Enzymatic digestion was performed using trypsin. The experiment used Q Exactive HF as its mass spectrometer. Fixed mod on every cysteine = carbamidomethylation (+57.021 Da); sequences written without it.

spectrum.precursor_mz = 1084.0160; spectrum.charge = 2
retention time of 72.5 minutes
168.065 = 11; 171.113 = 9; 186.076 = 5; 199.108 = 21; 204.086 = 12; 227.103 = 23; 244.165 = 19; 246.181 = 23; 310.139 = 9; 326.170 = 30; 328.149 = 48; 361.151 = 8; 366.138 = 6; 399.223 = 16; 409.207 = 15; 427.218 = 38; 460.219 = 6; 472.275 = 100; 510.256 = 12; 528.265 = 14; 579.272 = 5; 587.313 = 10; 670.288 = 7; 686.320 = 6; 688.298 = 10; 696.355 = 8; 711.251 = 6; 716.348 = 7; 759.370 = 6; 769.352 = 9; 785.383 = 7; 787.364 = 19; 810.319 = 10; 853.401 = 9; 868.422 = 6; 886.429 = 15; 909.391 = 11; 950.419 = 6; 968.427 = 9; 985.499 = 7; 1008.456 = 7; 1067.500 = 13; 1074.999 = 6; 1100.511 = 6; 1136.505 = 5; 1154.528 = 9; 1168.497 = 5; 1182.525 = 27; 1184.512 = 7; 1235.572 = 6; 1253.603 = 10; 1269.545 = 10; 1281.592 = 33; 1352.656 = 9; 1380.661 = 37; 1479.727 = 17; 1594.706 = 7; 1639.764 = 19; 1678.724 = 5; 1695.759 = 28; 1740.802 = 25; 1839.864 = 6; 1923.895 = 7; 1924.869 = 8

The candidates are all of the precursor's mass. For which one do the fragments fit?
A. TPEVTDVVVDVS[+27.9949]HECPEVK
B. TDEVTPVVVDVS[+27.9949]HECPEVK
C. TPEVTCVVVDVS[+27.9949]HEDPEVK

Selected: C, TPEVTCVVVDVS[+27.9949]HEDPEVK. In terms of matched b and y ions, the counts are 10 for A, 3 for B and 23 for C.

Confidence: 0.90
Peak assignments:
ion	m/z
y4	472.275
b3	328.149
b4	427.218
y12	1380.661
y11	1281.592
internal-PEV	326.170
b15	1695.759
y10	1182.525
y15	1740.802
y2	246.181
internal-PE	227.103
b2	199.108
b7	787.364
y14	1639.764
y13	1479.727
a4	399.223
b8	886.429
b4-H2O	409.207
b5	528.265
y9	1067.500
b5-H2O	510.256
b6	688.298
y7	853.401
b7-H2O	769.352
y8	968.427
b3-H2O	310.139
a2	171.113
internal-VTC	361.151
b6-H2O	670.288
b9	985.499
y6	716.348
b10	1100.511
internal-PEVTCV	686.320
a7	759.370
internal-VTCV	460.219
y8-H2O	950.419
y16	1839.864
parent-H2O^2	1074.999
b8-H2O	868.422